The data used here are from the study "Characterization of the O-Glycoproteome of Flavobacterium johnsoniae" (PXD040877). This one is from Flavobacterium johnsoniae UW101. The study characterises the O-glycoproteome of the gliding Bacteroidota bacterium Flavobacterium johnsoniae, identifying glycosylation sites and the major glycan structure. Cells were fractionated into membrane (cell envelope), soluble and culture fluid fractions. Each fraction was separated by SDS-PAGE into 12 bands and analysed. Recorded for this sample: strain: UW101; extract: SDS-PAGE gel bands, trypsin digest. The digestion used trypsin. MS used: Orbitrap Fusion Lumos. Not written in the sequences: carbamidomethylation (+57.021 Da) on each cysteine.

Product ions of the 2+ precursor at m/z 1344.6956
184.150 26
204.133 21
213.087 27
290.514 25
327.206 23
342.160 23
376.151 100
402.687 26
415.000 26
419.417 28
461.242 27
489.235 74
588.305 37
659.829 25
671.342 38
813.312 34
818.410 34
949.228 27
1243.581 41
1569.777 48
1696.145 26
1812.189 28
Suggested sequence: (+26)-EGYIVTFGIIPTKPETGYGYIESK, about even, 40%
Measured neutral mass: 2687.377 Da
Interpreted peaks:
y11	1243.581
y14	1569.777
b2	213.087
b3	376.151
b4	489.235
b5	588.305
b6-H2O	671.342
b7-H2O	818.410
a4	461.242